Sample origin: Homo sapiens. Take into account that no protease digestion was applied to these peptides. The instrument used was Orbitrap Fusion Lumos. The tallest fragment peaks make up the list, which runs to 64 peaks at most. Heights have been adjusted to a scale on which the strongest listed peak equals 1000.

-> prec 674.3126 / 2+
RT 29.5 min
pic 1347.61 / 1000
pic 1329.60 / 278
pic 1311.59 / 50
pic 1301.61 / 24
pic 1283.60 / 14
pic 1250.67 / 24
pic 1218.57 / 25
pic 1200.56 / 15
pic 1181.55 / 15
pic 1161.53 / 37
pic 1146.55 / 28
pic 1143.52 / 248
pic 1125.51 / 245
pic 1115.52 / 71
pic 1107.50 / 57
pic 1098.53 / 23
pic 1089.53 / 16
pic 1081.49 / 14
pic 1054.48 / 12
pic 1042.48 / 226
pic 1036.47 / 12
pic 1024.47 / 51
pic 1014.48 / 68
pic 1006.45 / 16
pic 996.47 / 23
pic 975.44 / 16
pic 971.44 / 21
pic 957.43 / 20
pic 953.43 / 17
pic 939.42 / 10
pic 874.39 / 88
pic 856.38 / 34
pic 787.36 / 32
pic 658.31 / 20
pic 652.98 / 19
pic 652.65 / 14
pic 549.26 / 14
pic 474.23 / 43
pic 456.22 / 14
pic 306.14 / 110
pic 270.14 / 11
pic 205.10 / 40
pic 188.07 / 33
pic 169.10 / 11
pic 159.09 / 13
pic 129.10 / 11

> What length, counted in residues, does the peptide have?
It has 11 residues.

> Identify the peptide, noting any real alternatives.
EERKDESPATW [confident]

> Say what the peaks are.
159.09 [Imm-W], 205.10 [y1], 270.14 [internal-PAT], 306.14 [y2], 456.22 [y4-H2O], 474.23 [y4], 658.31 [b5], 787.36 [b6], 856.38 [b7-H2O], 874.39 [b7], 953.43 [b8-H2O], 971.44 [b8], 1014.48 [a9], 1024.47 [b9-H2O], 1042.48 [b9], 1089.53 [y9], 1115.52 [a10], 1125.51 [b10-H2O], 1143.52 [b10], 1200.56 [y10-H2O], 1218.57 [y10], 1347.61 [precursor]

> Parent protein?
Protein phosphatase 1 regulatory subunit 12A (PPP1R12A, O14974), residues 426 to 436.